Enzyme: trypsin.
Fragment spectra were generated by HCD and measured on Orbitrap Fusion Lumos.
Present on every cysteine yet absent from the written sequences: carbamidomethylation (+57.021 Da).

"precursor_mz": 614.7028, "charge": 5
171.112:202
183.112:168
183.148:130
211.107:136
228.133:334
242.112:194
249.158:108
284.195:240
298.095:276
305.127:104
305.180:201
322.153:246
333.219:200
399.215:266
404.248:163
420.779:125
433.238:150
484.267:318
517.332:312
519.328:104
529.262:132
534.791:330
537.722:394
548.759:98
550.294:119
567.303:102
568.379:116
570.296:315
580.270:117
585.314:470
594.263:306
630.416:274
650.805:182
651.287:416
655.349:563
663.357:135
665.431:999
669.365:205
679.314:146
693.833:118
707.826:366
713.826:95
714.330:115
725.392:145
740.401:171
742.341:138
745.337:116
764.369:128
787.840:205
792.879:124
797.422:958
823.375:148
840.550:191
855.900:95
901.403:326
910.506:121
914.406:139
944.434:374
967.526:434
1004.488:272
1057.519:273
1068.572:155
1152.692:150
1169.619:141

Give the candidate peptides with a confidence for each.
#1 INPEANHEHVCLLGCGVTTGIGAVHNTAK (almost certain)

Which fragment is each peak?
ion	m/z
y4	433.238
y5	570.296
y6	669.365
y7	740.401
y8	797.422
y8(2+)	399.215
y9	910.506
y10	967.526
y10(2+)	484.267
y11	1068.572
y11(2+)	534.791
y12	1169.619
y12(2+)	585.314
y14(2+)	663.357
b2	228.133
b11(2+)	651.287
b12(2+)	707.826
b13(2+)	764.369
b14(2+)	792.879
b16(2+)	901.403
b2-17	211.107
internal LG	171.112
internal LLG	284.195

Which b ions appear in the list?
b2, b11, b12, b13, b14 and b16.

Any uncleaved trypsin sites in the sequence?
No, none.

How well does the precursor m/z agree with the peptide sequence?
With a calculated m/z of 614.7057, the error comes to -4.7 ppm.

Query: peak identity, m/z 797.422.
m/z 797.422 represents y8, namely the last 8 residues (GAVHNTAK), charge 1+.